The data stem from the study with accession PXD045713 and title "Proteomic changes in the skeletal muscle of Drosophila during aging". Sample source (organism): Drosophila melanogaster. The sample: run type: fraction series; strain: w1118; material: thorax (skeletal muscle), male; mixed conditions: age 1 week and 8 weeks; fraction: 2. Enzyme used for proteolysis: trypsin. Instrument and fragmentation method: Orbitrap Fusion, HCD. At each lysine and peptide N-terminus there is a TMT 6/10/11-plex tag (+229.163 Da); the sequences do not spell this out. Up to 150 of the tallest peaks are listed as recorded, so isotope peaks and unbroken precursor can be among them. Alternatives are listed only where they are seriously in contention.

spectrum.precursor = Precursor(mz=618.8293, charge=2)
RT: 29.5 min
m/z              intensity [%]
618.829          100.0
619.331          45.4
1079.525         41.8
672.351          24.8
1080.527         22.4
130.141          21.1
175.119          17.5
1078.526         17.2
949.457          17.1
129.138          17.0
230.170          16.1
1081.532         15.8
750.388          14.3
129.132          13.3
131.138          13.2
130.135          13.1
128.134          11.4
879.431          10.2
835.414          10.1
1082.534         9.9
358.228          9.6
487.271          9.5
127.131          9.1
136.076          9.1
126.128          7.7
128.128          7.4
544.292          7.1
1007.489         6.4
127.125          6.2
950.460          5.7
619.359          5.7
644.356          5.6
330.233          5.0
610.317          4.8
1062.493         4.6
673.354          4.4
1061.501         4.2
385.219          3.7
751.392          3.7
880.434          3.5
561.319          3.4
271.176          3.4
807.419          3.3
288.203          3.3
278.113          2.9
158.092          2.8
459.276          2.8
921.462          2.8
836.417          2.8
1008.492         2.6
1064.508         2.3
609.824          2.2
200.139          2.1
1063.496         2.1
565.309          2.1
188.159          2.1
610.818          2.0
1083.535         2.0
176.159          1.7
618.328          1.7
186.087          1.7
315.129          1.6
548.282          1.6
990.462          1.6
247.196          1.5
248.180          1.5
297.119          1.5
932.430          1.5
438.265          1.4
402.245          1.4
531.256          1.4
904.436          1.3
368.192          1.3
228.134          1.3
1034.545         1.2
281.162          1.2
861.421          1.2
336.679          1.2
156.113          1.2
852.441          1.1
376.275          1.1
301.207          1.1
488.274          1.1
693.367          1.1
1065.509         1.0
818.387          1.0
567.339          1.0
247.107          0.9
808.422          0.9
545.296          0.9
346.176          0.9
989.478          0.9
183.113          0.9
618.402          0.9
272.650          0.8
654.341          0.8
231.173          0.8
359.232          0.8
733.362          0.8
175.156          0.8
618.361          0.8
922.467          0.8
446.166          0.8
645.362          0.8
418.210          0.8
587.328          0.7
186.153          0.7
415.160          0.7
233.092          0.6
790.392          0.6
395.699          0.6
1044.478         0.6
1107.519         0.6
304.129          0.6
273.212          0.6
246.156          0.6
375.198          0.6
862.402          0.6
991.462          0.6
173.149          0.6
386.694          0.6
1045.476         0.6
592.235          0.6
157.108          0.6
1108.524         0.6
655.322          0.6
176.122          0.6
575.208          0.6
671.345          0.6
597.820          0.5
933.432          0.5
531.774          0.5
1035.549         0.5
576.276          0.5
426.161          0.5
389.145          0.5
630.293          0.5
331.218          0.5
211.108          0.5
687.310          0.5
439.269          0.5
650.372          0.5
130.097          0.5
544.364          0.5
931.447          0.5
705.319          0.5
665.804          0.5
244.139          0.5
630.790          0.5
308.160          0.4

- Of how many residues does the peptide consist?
  Residues: 8.

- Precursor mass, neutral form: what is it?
  The expression (m/z − 1.00728) × 2 evaluates to 1235.644 Da.

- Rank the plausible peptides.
  - QEGQYNIR: confident

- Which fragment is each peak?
  precursor^2 618.829, precursor^2 isotope 619.331, b4 672.351, tag reporter 130.141, y1 175.119, b6 949.457, tag reporter 129.138, cleaved tag 230.170, y6 750.388, tag reporter 129.132, tag reporter 131.138, tag reporter 130.135, tag reporter 128.134, y7 879.431, b5 835.414, b1 358.228, b2 487.271, tag reporter 127.131, immonium Y 136.076, tag reporter 126.128, tag reporter 128.128, b3 544.292, tag reporter 127.125, b6 isotope 950.460, a4 644.356, a1 330.233, precursor-NH3^2 610.317, b4 isotope 673.354, y3-NH3 385.219, y6 isotope 751.392, y7 isotope 880.434, y2-NH3 271.176, a5 807.419, y2 288.203, int YN 278.113, y1-NH3 158.092, a2 459.276, a6 921.462, b5 isotope 836.417, precursor-H2O^2 609.824, int NI-CO 200.139, y4 565.309, precursor-NH3^2 isotope 610.818, int GQ 186.087, int EGQ 315.129, y4-NH3 548.282, int EGQ-H2O 297.119, b6-NH3 932.430, y3 402.245, int NI 228.134, y7-H2O 861.421, b2 isotope 488.274, y5 693.367, b5-NH3 818.387, a5 isotope 808.422, b3 isotope 545.296, b4-H2O 654.341, cleaved tag isotope 231.173, b1 isotope 359.232, y6-NH3 733.362, a6 isotope 922.467, a4 isotope 645.362, y7-NH3 862.402, y1-H2O 157.108, b4-NH3 655.322, y1 isotope 176.122, b6-NH3 isotope 933.432, b6-H2O 931.447

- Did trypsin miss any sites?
  No missed cleavages.

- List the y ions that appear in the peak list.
  y1, y2, y3, y4, y5, y6 and y7.

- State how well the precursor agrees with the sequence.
  The m/z calculates to 618.8303, so the error is -1.7 ppm.